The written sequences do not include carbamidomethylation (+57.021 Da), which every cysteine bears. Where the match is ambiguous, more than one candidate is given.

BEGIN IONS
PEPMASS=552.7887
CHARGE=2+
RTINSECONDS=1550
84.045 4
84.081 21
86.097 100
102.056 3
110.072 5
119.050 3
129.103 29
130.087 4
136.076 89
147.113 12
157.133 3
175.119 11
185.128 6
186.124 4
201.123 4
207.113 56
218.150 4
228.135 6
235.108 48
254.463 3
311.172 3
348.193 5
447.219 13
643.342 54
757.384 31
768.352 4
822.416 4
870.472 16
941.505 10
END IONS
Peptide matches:
1. YAINPVNGEK (confidence 0.99)
Calculated mass: 1103.5611 Da | Precursor mass error: +1.6 ppm | Matched intensity: 93% | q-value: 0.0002
Ion assignments:
  84.045 imm E-H2O
  84.081 imm K-NH3
  86.097 imm L/I
  102.056 imm E
  129.103 y1-H2O
  130.087 y1-NH3
  136.076 imm Y
  147.113 y1
  157.133 internal-AI-CO
  185.128 internal-AI
  207.113 a2
  228.135 internal-IN
  235.108 b2
  311.172 internal-NPV
  348.193 b3
  447.219 y4
  643.342 y6
  757.384 y7
  870.472 y8
  941.505 y9

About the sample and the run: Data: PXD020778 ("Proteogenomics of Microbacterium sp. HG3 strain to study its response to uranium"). The sample is from Microbacterium sp. Conditions of this sample: strain: HG3. Proteolysis: trypsin. The spectra were recorded on Q Exactive HF.